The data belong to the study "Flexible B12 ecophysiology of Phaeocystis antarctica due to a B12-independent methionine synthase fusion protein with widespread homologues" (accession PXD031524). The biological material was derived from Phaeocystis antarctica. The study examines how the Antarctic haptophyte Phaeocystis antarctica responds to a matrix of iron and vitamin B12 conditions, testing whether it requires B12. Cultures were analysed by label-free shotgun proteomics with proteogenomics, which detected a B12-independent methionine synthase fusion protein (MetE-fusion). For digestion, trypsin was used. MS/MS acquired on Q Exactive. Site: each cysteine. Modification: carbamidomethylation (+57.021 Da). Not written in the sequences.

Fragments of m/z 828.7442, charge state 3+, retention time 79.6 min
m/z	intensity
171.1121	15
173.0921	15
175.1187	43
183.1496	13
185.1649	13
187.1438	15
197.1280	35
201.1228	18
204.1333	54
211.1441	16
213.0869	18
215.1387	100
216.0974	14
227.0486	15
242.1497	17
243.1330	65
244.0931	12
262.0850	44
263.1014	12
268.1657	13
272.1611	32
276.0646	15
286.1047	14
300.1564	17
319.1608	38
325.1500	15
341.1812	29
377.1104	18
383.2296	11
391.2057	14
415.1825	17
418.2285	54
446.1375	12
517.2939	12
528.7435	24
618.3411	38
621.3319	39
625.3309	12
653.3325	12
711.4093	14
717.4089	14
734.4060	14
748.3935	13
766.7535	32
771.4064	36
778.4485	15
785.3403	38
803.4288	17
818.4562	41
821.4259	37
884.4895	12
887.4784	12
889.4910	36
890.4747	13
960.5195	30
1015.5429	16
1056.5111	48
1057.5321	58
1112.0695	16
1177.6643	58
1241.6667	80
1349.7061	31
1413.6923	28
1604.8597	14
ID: TCDSTTLTPDKFDLATVTVVDGK
Conf.: very strong, 99%
Calculated monoisotopic mass: 2483.2101 Da
Mass error: +0.3 ppm
Intensity explained: 30%
Bonds covered: 12 of 22
Protein match: Proteasome endopeptidase complex (PANT1444_LOCUS6693, A0A7S0EDV3)
Residues: 50-72
Species: Phaeocystis antarctica
Residues the ladder does not order: T1-C2, S4-T5, T6-T8, P9-L14, G22-K23
Peak assignments:
* 204.1333 = y2
* 319.1608 = y3
* 418.2285 = y4
* 517.2939 = y5
* 618.3411 = y6
* 717.4089 = y7
* 818.4562 = y8
* 889.4910 = y9
* 1604.8597 = y15
* 960.5195 = y18(2+)
* 1112.0695 = y21(2+)
* 262.0850 = b2
* 377.1104 = b3
* 446.1375 = b4-H2O
* 272.1611 = ATV internal
* 300.1564 = DLA internal
* 341.1812 = PDK internal